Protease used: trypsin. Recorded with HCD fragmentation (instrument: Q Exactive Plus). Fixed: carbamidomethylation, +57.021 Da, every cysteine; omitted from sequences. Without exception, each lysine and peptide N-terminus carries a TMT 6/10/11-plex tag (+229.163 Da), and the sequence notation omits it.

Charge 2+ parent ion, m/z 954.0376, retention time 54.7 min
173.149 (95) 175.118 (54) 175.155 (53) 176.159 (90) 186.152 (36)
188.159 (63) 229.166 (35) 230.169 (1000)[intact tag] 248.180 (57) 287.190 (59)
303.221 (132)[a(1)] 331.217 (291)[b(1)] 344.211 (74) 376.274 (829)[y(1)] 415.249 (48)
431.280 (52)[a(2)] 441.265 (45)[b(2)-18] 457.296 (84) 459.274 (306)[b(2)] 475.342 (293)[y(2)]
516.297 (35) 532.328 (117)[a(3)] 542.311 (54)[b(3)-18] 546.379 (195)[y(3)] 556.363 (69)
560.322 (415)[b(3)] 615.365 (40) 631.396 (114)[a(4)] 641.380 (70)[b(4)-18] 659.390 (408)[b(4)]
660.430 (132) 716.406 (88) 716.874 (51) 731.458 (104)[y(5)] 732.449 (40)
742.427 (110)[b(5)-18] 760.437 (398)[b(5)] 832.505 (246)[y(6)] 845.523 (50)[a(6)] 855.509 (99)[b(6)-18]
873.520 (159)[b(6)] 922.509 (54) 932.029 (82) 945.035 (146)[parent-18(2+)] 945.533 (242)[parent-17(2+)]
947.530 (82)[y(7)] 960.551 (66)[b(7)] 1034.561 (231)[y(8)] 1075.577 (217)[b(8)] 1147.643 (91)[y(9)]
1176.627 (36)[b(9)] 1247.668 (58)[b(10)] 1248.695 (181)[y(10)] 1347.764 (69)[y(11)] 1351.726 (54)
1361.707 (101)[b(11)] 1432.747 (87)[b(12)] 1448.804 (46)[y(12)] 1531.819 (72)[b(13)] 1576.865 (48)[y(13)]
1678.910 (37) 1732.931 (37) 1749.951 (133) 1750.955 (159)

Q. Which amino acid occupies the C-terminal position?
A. Lysine (K)

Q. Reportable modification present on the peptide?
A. No, none.

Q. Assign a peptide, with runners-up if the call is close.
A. TQTVTISDTANAVK, probability 99%

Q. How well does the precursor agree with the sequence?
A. The m/z should be 954.0461 in theory, so the error is -8.9 ppm.

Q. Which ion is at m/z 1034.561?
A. m/z 1034.561 corresponds to y(8), i.e. the last 8 residues (SDTANAVK), charge 1+.

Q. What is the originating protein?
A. Protein 4.1 (Epb41, P48193), residues 728 to 741.

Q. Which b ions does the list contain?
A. b1, b2, b3, b4, b5, b6, b7, b8, b9, b10, b11, b12 and b13.